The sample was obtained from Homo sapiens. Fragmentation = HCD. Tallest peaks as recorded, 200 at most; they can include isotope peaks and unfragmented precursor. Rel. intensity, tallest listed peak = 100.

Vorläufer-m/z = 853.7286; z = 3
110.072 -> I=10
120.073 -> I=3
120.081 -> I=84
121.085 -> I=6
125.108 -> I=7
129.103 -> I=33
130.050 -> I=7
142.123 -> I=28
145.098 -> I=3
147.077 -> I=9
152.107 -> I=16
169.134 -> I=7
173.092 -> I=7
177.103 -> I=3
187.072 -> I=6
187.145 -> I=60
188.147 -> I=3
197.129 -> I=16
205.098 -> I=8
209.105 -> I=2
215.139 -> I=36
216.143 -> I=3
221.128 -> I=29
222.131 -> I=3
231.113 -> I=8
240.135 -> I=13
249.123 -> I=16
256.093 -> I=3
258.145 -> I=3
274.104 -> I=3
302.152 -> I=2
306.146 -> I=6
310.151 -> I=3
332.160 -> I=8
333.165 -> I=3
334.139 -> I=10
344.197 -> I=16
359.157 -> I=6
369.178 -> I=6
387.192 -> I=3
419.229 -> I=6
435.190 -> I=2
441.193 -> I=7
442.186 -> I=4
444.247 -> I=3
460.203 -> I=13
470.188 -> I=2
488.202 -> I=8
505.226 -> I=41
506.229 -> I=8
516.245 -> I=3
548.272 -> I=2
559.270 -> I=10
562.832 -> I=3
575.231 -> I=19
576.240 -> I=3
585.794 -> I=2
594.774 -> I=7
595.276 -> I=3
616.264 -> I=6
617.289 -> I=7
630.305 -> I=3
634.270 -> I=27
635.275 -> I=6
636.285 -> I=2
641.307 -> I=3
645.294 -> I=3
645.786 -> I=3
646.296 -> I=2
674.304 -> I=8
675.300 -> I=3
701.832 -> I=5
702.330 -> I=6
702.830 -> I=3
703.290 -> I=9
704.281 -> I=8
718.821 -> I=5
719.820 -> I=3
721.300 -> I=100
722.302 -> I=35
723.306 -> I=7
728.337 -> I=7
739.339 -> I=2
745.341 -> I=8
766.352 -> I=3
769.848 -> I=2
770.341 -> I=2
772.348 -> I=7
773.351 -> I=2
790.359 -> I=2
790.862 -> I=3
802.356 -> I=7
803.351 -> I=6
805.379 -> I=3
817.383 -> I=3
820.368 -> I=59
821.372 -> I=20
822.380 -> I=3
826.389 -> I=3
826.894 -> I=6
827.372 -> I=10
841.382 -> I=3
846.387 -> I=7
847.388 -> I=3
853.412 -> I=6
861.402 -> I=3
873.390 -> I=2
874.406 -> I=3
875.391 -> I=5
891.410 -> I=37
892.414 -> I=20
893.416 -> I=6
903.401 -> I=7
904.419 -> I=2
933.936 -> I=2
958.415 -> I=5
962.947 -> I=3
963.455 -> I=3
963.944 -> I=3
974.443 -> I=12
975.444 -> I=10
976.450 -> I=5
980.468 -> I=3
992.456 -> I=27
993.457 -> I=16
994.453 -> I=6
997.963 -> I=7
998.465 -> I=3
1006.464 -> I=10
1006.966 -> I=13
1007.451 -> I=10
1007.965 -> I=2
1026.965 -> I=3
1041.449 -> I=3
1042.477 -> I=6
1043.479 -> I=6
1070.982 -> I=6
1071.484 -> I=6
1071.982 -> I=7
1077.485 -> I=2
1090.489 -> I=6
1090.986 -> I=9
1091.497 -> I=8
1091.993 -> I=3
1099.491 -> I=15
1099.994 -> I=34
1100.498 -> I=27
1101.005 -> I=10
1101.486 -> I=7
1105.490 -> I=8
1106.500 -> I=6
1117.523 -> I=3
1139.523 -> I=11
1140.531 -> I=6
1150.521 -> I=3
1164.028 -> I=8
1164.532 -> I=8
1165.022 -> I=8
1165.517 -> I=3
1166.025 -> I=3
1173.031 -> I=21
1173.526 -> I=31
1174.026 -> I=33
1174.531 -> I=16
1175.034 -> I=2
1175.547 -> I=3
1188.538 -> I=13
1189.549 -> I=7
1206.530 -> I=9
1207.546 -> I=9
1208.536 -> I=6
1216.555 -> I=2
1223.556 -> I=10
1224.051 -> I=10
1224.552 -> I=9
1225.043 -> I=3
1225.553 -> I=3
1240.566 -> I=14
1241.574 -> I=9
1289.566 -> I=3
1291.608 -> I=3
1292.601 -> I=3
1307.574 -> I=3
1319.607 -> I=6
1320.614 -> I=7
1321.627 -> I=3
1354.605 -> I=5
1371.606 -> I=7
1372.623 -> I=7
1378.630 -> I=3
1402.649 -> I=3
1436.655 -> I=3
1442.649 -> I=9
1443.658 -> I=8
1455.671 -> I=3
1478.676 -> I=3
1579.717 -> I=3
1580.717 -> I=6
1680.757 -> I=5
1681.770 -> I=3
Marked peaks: y1 at 147.08; y4 at 505.23; y5 at 634.27; y6 at 721.30; y7 at 820.37; y8 at 891.41; y9 at 992.46; y10 at 1139.52; y11 at 1240.57; y12 at 1371.61; y13 at 1442.65; y14 at 1579.72; y14++ at 790.36; y15 at 1680.76; y17++ at 962.95; y18++ at 1006.46; y19++ at 1070.98; y20++ at 1099.49; y21++ at 1173.03; y22++ at 1223.56; b2 at 215.14; b4 at 419.23; b5 at 548.27; b9 at 980.47; b10 at 1117.52; b10++ at 559.27; b12 at 1319.61; y1-NH3 at 130.05; y4-NH3 at 488.20; y5-H2O at 616.26; y6-H2O at 703.29; y6-NH3 at 704.28; y7-H2O at 802.36; y8-H2O at 873.39; y9-H2O at 974.44; y20-H2O++ at 1090.49; y20-NH3++ at 1090.99; y21-H2O++ at 1164.03; b2-H2O at 197.13; b3-H2O at 344.20; b6-H2O at 617.29; b13-H2O at 1402.65; b13-H2O++ at 701.83; a2 at 187.15; TA-CO internal at 145.10; TA internal at 173.09; FG-CO internal at 177.10; GE internal at 187.07; FG internal at 205.10; HA internal at 209.11; TF-CO internal at 221.13; TF-H2O internal at 231.11; EK-H2O internal at 240.14; TF internal at 249.12; GES-H2O internal at 256.09; EK internal at 258.15; GES internal at 274.10; TFG internal at 306.15; THA internal at 310.15; FGE internal at 334.14; KDD internal at 359.16; TFGE internal at 435.19; MTHA internal at 441.19; VSEK internal at 444.25; SEKD internal at 460.20; immonium H at 110.07; immonium F at 120.08; immonium F iso1 at 121.09; a2 iso1 at 188.15; b2 iso1 at 216.14; TF-CO internal iso1 at 222.13; y4 iso1 at 506.23; y5 iso1 at 635.28; b13-H2O++ iso1 at 702.33; b13-H2O++ iso2 at 702.83; y6 iso1 at 722.30; y6 iso2 at 723.31; y14++ iso1 at 790.86; y7 iso1 at 821.37; y7 iso2 at 822.38; y8 iso1 at 892.41; y8 iso2 at 893.42; y17++ iso1 at 963.46; y9-H2O iso1 at 975.44; y9-H2O iso2 at 976.45; y9 iso1 at 993.46; y9 iso2 at 994.45; y18++ iso1 at 1006.97; y19++ iso1 at 1071.48; y19++ iso2 at 1071.98; y20-NH3++ iso1 at 1091.50; y20-NH3++ iso2 at 1091.99; y20++ iso1 at 1099.99; y20++ iso2 at 1100.50; y20++ iso3 at 1101.01; y10 iso1 at 1140.53; y21-H2O++ iso1 at 1164.53; y21++ iso1 at 1173.53; y21++ iso2 at 1174.03; y21++ iso3 at 1174.53; y22++ iso1 at 1224.05; y22++ iso2 at 1224.55; y22++ iso3 at 1225.04; y11 iso1 at 1241.57; b12 iso1 at 1320.61; b12 iso2 at 1321.63; y13 iso1 at 1443.66; y15 iso1 at 1681.77
Candidates:
1) LTFGESLMTHAMTFTAVSEKDDQ, very high
Formula: C110H171N27O39S2
Calculated monoisotopic mass: 2558.1669 Da
Matched intensity: 73%
Measured neutral mass: 2558.164 Da
Residues whose order the peaks leave open: L7-M8, K20-D22